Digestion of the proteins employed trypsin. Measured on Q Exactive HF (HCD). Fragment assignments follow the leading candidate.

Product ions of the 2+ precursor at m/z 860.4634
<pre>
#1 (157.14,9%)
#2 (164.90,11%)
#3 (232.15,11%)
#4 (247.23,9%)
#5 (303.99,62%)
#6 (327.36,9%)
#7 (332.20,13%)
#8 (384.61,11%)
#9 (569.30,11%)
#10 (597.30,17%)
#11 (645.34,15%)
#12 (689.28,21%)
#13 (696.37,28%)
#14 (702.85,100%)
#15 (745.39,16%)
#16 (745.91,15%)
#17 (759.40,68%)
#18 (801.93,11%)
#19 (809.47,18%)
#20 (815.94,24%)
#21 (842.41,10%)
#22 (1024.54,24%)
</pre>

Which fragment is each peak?
332.20: b3, 597.30: b5, 696.37: b6, 809.47: b7, 1024.54: b9, 645.34: b11^2, 702.85: b12^2, 759.40: b13^2, 815.94: b14^2

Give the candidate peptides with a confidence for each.
AFLQHVISQHQDLLA, 99%

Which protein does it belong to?
ATP synthase subunit alpha (atp5fa1, Q08BA1), residues 509 to 523.

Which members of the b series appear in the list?
b3, b5, b6, b7, b9, b11, b12, b13 and b14.

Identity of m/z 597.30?
The m/z 597.30 peak is b5, meaning the first 5 residues (AFLQH), charge 1+.